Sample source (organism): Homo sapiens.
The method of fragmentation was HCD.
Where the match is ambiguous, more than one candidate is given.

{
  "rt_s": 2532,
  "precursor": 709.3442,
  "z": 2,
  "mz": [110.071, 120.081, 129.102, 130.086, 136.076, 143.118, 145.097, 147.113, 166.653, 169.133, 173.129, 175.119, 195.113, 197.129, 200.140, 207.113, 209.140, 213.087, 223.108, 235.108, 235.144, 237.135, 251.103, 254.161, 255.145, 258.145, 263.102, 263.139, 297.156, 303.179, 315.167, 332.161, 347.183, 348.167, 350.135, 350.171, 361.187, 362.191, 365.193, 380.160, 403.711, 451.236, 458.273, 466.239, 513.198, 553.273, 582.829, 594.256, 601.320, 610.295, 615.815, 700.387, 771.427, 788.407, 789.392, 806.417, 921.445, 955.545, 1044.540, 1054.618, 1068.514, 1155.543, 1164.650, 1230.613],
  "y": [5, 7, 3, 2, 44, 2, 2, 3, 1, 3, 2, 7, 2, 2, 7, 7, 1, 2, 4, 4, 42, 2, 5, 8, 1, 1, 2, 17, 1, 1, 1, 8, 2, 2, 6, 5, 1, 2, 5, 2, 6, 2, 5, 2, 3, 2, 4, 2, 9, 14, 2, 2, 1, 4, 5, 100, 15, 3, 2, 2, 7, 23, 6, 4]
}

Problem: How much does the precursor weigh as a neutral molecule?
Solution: From (m/z − 1.00728) × 2 we get 1416.674 Da.

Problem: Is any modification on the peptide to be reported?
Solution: No, there is none to report.

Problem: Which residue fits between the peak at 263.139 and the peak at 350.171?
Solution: The residue mass of serine (S) is 87.032, which matches the gap of 87.032.

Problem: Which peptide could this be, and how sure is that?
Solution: VYSFDPVGSYQR
Est. probability: 0.99

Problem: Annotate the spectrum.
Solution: imm(F) 120.081, imm(Y) 136.076, int(PV-CO) 169.133, y1 175.119, int(PV) 197.129, int(SF-CO) 207.113, int(DP) 213.087, int(YS-CO) 223.108, int(SF) 235.108, a2 235.144, int(YS) 251.103, int(FD) 263.102, b2 263.139, y2 303.179, b3-H2O 332.161, int(SFD) 350.135, b3 350.171, y7^2 403.711, y3 466.239, int(YSFD) 513.198, y4 553.273, b5-H2O 594.256, y5 610.295, y7-H2O 788.407, y7-NH3 789.392, y7 806.417, y8 921.445, y9 1068.514, y10 1155.543

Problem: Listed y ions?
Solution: y1, y2, y3, y4, y5, y7, y8, y9 and y10.

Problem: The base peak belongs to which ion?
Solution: Ion: y7. m/z: 806.417. Corresponds to the last 7 residues (PVGSYQR), charge 1+.

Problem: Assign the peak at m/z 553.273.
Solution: Ion: y4. m/z: 553.273. Corresponds to the last 4 residues (SYQR), charge 1+.

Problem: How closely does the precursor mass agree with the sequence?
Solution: Calc. m/z 709.3410, error +4.6 ppm.